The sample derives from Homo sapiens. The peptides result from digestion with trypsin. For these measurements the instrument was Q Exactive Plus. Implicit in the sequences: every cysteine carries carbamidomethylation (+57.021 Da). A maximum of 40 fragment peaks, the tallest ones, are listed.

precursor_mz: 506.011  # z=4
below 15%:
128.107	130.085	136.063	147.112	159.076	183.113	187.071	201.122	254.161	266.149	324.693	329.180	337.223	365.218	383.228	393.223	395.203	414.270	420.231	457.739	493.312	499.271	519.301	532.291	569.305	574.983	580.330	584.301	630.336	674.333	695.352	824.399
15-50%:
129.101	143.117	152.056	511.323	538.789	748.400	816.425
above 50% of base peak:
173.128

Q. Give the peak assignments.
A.
y1: 147.112
y4: 414.270
y5: 511.323
y6²⁺: 324.693
y7²⁺: 393.223
y10²⁺: 538.789
b2: 201.122
b3: 329.180
y1-H2O: 129.101
y1-NH3: 130.085
y14-H3PO4²⁺: 748.400
b2-H2O: 183.113
a2: 173.128
PR internal: 254.161
PPA internal: 266.149
PPAV internal: 365.218

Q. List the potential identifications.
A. SLQVPRPS(ph)PGHHHPPAVK
ID confidence: confident

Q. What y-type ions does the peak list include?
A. y1, y4, y5, y6, y7 and y10.

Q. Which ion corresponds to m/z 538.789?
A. The identity of the m/z 538.789 peak is y10²⁺: the last 10 residues (PGHHHPPAVK), charge 2+.

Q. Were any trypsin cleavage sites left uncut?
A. Missed cleavages: none.

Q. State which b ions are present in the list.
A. b2 and b3.